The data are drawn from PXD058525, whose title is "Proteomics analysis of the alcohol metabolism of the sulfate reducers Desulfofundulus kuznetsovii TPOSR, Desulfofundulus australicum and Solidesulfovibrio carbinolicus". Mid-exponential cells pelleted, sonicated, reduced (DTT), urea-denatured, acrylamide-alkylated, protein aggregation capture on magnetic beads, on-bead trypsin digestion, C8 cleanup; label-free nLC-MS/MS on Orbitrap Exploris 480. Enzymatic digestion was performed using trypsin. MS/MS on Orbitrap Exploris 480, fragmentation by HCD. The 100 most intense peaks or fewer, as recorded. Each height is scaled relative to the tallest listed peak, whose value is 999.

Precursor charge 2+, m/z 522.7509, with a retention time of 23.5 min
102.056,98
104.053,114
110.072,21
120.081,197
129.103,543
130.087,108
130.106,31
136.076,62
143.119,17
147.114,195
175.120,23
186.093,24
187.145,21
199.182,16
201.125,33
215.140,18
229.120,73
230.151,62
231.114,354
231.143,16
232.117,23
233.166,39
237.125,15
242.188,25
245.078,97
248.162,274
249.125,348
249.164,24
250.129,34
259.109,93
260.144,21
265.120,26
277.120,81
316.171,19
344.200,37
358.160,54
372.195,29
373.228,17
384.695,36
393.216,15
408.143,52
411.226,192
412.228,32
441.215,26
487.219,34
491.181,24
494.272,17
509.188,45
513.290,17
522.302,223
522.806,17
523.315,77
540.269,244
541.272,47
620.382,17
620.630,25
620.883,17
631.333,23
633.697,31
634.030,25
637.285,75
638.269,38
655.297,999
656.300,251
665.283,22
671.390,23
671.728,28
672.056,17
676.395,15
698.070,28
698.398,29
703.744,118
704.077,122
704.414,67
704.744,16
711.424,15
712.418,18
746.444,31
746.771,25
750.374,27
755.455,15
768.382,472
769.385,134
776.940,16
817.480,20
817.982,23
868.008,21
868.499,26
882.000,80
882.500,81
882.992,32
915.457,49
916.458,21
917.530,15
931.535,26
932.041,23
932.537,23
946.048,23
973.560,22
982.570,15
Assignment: EFIDEYTK
Estimated confidence: near certain
Modifications: none
Formula: C48H69N9O17
Calculated mass: 1043.4811 Da
Mass error: +5.8 ppm
Cleavages seen: 7 of 7
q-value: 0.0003
Order taken from the database: none
Explained peaks:
mz,ion
102.056,a_1
120.081,immonium F
129.103,y_1-H2O
130.087,y_1-NH3
130.106,y_1-H2O isotope
136.076,immonium Y
147.114,y_1
201.125,internal ID-CO
229.120,internal ID
230.151,y_2-H2O
237.125,internal YT-CO
245.078,internal DE
248.162,y_2
249.125,a_2
249.164,y_2 isotope
250.129,a_2 isotope
259.109,b_2-H2O
265.120,internal YT
277.120,b_2
358.160,internal IDE
372.195,b_3-H2O
384.695,y_6++
393.216,y_3-H2O
408.143,internal DEY
411.226,y_3
412.228,y_3 isotope
487.219,b_4-H2O
509.188,internal DEYT
540.269,y_4
541.272,y_4 isotope
637.285,y_5-H2O
638.269,y_5-NH3
655.297,y_5
656.300,y_5 isotope
750.374,y_6-H2O
768.382,y_6
769.385,y_6 isotope
915.457,y_7
916.458,y_7 isotope